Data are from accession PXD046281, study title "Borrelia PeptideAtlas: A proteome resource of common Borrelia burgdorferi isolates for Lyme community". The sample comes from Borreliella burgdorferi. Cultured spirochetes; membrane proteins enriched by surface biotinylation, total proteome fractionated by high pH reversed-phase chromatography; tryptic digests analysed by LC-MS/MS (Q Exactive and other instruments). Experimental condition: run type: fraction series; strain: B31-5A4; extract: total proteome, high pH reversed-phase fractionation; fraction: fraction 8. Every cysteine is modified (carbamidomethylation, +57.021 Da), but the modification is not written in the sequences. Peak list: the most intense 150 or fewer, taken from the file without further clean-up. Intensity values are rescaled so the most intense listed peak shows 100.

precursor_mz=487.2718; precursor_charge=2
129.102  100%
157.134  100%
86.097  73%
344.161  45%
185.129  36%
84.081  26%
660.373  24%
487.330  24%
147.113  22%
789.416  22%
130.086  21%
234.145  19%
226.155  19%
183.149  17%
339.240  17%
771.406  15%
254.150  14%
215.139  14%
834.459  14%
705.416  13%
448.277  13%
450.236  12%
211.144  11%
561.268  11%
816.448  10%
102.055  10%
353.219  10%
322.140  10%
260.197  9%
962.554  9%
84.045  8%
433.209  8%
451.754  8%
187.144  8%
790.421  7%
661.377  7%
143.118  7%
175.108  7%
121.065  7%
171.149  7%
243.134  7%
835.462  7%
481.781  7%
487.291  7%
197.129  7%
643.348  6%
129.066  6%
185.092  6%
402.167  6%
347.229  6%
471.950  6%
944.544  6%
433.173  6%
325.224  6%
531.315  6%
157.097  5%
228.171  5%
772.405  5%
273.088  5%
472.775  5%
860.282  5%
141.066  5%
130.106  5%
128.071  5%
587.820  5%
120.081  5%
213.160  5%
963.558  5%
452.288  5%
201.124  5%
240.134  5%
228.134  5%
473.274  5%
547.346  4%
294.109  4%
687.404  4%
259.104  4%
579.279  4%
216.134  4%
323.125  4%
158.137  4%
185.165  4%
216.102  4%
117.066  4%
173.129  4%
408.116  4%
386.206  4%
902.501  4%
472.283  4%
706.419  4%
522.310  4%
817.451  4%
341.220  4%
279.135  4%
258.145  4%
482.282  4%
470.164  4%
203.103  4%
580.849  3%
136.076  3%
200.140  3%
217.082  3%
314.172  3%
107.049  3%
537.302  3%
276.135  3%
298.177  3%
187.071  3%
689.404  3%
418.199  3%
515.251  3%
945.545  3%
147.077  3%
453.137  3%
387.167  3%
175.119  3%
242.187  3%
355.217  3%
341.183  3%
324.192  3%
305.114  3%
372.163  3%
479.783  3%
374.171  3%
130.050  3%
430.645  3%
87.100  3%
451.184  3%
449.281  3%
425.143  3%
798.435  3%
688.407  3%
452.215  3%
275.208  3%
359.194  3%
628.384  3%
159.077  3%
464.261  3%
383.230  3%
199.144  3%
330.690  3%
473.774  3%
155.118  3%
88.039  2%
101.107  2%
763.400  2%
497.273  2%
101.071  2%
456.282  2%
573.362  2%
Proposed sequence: [Acetyl]-PGSGKGTISK
Match confidence: 99%
Not ruled out: nothing close
Formula: C41H72N12O15
Calculated mass: 972.5240 Da
Explained intensity: 24%
Stretches of unproven order: P1-G6
Assignments:
ion	m/z
imm K-NH3	84.081
imm L/I	86.097
imm L/I M+1	87.100
imm K	101.107
y1-H2O	129.102
y1-NH3	130.086
y1-H2O M+1	130.106
y1	147.113
y2-H2O	216.134
y2	234.145
y3	347.229
y4	448.277
y4 M+1	449.281
b5-NH3	452.215